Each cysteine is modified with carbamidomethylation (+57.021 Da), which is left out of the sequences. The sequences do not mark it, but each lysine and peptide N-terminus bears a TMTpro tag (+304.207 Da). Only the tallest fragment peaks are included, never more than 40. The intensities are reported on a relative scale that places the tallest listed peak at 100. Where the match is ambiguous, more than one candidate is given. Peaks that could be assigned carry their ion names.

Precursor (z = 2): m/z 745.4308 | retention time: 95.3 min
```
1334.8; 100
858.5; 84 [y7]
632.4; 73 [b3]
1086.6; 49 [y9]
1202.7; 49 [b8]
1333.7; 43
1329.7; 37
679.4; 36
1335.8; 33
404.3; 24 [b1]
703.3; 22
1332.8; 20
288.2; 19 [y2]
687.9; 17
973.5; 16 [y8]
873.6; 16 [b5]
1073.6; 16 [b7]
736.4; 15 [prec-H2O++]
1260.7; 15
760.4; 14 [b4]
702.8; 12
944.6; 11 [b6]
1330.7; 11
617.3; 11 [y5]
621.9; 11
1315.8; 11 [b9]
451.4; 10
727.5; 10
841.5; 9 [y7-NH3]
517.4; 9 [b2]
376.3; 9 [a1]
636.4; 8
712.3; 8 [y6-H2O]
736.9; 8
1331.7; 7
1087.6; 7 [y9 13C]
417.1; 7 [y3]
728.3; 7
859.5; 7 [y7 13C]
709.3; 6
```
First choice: VLDQLAEELR 99%
Formula: C59[13C]7H113N15[15N]2O21
Calculated monoisotopic mass: 1488.8472 Da
Matched intensity: 53%
Bonds covered: 9 of 9
Source protein: Glutamate--cysteine ligase (KY5_1104c, A0A291Q3E0)
Order not fixed by the main ion series: none

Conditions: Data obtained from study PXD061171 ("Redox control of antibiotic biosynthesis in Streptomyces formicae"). The sample material stems from Streptomyces formicae. Experimental condition: material: whole-cell biomass; medium: SFM agar; time: 5 days growth. Digest: trypsin. The instrument in this experiment was Orbitrap Eclipse; ions were fragmented by CID. Fragments were measured at unit resolution, so match them within 0.5 m/z.